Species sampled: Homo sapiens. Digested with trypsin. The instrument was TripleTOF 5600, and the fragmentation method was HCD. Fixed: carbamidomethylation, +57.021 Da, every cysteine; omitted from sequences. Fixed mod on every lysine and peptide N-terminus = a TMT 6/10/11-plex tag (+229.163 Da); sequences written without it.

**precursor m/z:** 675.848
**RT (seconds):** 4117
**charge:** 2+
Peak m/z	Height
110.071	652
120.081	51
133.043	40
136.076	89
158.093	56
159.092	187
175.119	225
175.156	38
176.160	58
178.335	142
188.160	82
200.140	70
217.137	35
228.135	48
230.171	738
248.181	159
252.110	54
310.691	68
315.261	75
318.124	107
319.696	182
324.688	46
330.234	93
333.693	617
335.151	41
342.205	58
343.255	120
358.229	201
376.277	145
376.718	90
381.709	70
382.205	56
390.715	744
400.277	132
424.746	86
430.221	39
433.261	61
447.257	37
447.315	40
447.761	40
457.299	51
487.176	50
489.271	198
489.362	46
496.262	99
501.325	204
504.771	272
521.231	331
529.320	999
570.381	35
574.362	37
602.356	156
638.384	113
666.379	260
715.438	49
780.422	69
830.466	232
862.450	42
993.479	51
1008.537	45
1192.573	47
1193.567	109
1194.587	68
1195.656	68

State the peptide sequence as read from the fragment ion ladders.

The precursor at m/z 675.848 with charge 2+ has a neutral mass of 1349.681 Da.

y ions read from the C-terminal end; the starting point is water plus a proton (19.018):
y1 175.119: +156.101 = R
y2 335.151: +160.032 = C(+57.02)
y3 521.231: +186.080 = W
y 993.479: +472.248 = a stretch that the mass alone does not identify
What is left from the last y ion to MH+: 357.21 = Q with the terminal +229.16

b series | from N-terminus | start H+ (1.007):
b1 358.229: +357.222 = Q with the terminal +229.16
b2 489.271: +131.042 = M
b3 602.356: +113.085 = L/I
b4 715.438: +113.082 = L/I
b5 830.466: +115.028 = D
End of the b ladder to MH+ - H2O: 502.21 = a stretch that the mass alone does not identify

The peptide comes out as QMLLDWCR, calculated mass 1349.679 Da. These steps cannot tell L from I.

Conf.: 0.99
Marked peaks:
- 133.043: immonium C(cam)
- 158.093: y(1)-17
- 159.092: immonium W
- 175.119: y(1)
- 230.171: tag ion
- 318.124: y(2)-17
- 330.234: a(1)
- 335.151: y(2)
- 342.205: internal LLD
- 358.229: b(1)
- 489.271: b(2)
- 521.231: y(3)
- 574.362: a(3)
- 602.356: b(3)
- 715.438: b(4)
- 830.466: b(5)
- 993.479: y(7)